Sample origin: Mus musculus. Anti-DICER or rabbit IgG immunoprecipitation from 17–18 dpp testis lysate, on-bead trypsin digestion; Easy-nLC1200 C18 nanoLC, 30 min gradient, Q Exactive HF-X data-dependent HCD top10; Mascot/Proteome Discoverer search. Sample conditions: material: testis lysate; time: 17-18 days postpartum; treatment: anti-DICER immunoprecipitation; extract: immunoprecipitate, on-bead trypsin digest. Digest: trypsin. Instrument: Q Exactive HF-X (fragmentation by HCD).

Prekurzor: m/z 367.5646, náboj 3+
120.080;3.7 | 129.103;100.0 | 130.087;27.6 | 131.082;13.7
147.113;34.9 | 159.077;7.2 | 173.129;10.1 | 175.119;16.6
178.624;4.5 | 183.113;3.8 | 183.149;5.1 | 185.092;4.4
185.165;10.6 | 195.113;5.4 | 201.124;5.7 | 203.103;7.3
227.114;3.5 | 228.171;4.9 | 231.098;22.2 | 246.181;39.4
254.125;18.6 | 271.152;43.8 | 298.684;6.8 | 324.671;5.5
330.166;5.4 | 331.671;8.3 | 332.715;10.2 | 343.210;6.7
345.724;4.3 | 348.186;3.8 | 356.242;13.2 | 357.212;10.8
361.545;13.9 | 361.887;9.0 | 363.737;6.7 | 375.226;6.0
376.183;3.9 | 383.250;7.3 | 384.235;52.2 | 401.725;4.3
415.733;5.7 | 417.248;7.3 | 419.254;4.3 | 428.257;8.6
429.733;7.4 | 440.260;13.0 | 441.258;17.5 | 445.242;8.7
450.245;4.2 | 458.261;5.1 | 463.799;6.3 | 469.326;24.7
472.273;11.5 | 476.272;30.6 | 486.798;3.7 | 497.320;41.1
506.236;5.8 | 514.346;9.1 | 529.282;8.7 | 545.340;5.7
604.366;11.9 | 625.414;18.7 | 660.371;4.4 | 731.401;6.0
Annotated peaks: y(1) at 147.113, y(2) at 246.181, y(3) at 375.226, y(4) at 476.272, y(5) at 604.366, b(2) at 271.152, b(3) at 384.235, b(4) at 497.320, b(5) at 625.414, b(6)²⁺ at 363.737, b(7)²⁺ at 428.257, y(1)-H2O at 129.103, y(1)-NH3 at 130.087, y(2)-H2O at 228.171, y(3)-H2O at 357.212, y(4)-H2O at 458.261, b(2)-NH3 at 254.125, b(7)-H2O²⁺ at 419.254, a(3) at 356.242, a(4) at 469.326, prec-NH3³⁺ at 361.887, int(TE-CO) at 203.103, int(TE) at 231.098, int(TEV) at 330.166
Leading candidate: NRIIKTEVK (firm)
Modified residues: none; Formula: C48H89N15O14; Intensity explained: 65%; Cleavages seen: 7 of 8; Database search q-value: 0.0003; Residues the ladder does not order: N1-R2